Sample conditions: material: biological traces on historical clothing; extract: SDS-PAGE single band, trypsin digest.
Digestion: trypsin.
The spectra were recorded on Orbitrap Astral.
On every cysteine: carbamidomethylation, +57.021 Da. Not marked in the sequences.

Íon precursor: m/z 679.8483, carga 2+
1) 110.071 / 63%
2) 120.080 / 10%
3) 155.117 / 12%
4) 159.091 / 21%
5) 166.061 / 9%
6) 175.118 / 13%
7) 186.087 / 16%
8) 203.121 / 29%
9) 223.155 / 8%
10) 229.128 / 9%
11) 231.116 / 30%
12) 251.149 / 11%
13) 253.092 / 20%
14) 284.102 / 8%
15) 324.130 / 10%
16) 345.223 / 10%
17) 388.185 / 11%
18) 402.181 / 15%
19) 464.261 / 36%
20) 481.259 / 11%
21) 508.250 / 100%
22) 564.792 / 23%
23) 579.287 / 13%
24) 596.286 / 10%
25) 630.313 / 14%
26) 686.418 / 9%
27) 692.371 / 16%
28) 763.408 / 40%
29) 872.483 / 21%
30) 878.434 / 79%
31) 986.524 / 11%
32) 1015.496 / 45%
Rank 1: VMIHDALDAFAR
How sure: 0.99
Modifications: none; Elemental formula: C60H95N17O17S; Precursor error: +0.6 ppm; Bond coverage: 9 of 11; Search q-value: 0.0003; Observed mass: 1357.682 Da
Fragment annotation: 110.071 immonium H; 120.080 immonium F; 175.118 y1; 203.121 a2; 223.155 internal-IH-28; 229.128 y2-17; 231.116 b2; 251.149 internal-IH; 253.092 internal-HD; 324.130 internal-HDA; 464.261 y4; 481.259 b4; 508.250 y9(2+); 564.792 y10(2+); 579.287 y5; 596.286 b5; 630.313 y11(2+); 692.371 y6; 763.408 y7; 878.434 y8; 1015.496 y9